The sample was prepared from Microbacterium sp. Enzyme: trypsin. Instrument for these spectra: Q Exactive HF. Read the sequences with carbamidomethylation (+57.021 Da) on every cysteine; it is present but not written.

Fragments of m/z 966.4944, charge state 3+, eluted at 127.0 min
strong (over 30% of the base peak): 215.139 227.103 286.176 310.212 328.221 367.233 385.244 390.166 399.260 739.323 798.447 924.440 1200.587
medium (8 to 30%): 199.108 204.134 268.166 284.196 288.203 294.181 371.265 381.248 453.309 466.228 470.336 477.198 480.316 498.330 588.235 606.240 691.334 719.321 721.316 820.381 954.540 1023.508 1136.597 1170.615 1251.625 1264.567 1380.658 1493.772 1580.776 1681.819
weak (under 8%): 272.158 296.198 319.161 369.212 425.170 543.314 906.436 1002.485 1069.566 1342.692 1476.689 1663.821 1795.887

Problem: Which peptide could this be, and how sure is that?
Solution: LTLAVPEYSELTSIEDLVGKGSEFDGK, 0.99

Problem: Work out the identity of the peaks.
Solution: 199.108 internal PE-CO, 204.134 y2, 215.139 b2, 227.103 internal PE, 268.166 internal AVP, 284.196 internal LAV, 286.176 internal TLA, 310.212 b3-H2O, 319.161 y3, 328.221 b3, 371.265 a4, 381.248 b4-H2O, 385.244 internal TLAV, 390.166 internal PEY, 399.260 b4, 466.228 y4, 470.336 a5, 477.198 internal PEYS, 480.316 b5-H2O, 498.330 b5, 606.240 internal PEYSE, 719.321 internal PEYSEL, 721.316 y7-H2O, 739.323 y7, 906.436 y9-H2O, 924.440 y9, 1023.508 y10, 1136.597 y11, 1200.587 y22 2+, 1251.625 y12, 1380.658 y13, 1493.772 y14, 1580.776 y15, 1663.821 y16-H2O, 1681.819 y16

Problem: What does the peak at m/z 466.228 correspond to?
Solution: That's y4 at m/z 466.228, in other words the last 4 residues (FDGK), charge 1+.

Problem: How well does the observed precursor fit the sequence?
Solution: A theoretical m/z of 966.4937 puts the error at +0.7 ppm.

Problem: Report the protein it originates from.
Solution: Glycine betaine ABC transporter substrate-binding protein (F6W70_16165, A0AAD3WZC9, Microbacterium maritypicum), residues 126 to 152 (not unique: other genes encoding it, 1).